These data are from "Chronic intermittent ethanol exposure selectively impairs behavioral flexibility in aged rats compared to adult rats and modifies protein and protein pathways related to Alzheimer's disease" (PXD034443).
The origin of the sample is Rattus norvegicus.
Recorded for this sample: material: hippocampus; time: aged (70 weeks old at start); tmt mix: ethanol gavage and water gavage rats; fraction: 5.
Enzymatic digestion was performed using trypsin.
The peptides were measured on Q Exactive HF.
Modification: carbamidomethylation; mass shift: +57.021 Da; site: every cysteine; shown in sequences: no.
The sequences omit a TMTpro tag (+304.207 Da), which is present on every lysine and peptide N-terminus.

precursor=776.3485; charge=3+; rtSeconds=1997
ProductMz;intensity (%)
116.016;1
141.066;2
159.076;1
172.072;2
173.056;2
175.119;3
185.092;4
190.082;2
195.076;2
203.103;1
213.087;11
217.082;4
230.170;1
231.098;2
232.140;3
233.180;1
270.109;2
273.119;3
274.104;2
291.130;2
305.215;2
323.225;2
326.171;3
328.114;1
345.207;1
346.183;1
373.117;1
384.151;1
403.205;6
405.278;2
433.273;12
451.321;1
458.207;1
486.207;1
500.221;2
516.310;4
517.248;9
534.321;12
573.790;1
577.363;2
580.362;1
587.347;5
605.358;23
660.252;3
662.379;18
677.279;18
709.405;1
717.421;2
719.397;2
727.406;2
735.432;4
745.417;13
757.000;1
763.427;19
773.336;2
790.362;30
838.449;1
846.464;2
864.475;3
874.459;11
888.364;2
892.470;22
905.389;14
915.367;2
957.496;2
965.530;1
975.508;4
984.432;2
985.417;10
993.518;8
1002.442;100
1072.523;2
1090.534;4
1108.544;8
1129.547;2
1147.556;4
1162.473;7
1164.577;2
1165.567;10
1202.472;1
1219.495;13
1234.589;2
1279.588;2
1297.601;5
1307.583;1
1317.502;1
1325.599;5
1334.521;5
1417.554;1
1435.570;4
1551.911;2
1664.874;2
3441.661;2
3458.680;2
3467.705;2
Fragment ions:
GT-H2O internal 141.066
GT internal 159.076
NG internal 172.072
DG internal 173.056
y1 175.119
PD-CO internal 185.092
TE-CO internal 203.103
PD internal 213.087
TD internal 217.082
TE internal 231.098
y2 232.140
TDG internal 274.104
intact tag 305.215
PDL internal 326.171
y3 346.183
CPD internal 373.117
y4 403.205
a1 405.278
b1 433.273
y5-NH3 500.221
b2-H2O 516.310
y5 517.248
b2 534.321
a3 577.363
b3-H2O 587.347
b3 605.358
y6-NH3 660.252
b4 662.379
y6 677.279
a5 735.432
b5-H2O 745.417
b5 763.427
y7-NH3 773.336
y7 790.362
a6 864.475
b6-H2O 874.459
y8-NH3 888.364
b6 892.470
y8 905.389
b7-H2O 975.508
y9-H2O 984.432
y9-NH3 985.417
b7 993.518
y9 1002.442
b8-H2O 1090.534
b8 1108.544
b9-H2O 1147.556
y10 1162.473
b9 1165.567
y11-NH3 1202.472
y11 1219.495
a10 1297.601
b10-H2O 1307.583
y12-NH3 1317.502
b10 1325.599
y12 1334.521
y13-H2O 1417.554
y13 1435.570
Top hit: QTAGTETDGCPDLCNGNGR
ID confidence: confident
Modified residues: only the fixed ones
Calculated monoisotopic mass: 2326.0239 Da
Precursor mass error: -0.1 ppm
Bond coverage: 18 of 18
Source protein: Teneurin-2 (Tenm2, Q9R1K2)
Stretches of unproven order: none